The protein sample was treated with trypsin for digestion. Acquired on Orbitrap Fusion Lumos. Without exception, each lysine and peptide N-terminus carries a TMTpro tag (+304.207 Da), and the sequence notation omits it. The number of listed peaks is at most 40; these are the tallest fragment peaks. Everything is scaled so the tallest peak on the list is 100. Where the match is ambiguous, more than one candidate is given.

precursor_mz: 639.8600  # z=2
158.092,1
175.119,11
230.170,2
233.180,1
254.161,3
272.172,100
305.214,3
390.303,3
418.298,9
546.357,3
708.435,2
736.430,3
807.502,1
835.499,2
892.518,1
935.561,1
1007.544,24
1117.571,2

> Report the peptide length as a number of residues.
Residue count: 8.

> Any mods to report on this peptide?
Yes. Mods: oxidation to kynurenine on W3.

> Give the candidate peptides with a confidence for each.
IQW[Trp->Kynurenin]VGDPR
Est. probability: 90%
Other possibilities: none in contention

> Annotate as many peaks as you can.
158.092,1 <y1-NH3>
175.119,11 <y1>
230.170,2 <?>
233.180,1 <?>
254.161,3 <y2-H2O>
272.172,100 <y2>
305.214,3 <whole tag>
390.303,3 <a1>
418.298,9 <b1>
546.357,3 <b2>
708.435,2 <a3>
736.430,3 <b3>
807.502,1 <a4>
835.499,2 <b4>
892.518,1 <b5>
935.561,1 <?>
1007.544,24 <b6>
1117.571,2 <?>